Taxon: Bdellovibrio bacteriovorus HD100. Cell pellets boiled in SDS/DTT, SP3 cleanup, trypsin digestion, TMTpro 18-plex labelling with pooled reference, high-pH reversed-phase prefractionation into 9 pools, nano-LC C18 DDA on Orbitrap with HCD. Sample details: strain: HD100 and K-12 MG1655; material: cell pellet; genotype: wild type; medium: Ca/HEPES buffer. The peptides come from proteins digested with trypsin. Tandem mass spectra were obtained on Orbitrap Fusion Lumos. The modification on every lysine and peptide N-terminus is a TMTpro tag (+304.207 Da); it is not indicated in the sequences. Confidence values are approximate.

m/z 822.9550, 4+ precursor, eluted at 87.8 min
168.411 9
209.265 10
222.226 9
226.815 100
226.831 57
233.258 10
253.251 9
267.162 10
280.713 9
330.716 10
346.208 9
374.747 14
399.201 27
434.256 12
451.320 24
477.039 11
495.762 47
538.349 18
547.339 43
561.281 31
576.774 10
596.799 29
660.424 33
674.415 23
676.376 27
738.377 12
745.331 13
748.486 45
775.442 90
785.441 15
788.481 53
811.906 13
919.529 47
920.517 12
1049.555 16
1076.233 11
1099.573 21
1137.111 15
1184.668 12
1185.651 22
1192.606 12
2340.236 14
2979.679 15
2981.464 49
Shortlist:
- EIIQMPPGTVEAGQVIHTMGFPLSK (0.90)
Precursor error: +0.1 ppm
Cleavages seen: 10 of 24
Neutral mass: 3287.791 Da
Explained peaks: 788.481 = b4, 919.529 = b5, 748.486 = y4, 547.339 = b2, 660.424 = b3, 451.320 = y1, 1185.651 = y20²⁺, 538.349 = y2, 1137.111 = y19²⁺, 374.747 = y4²⁺, 434.256 = b1, 1184.668 = y8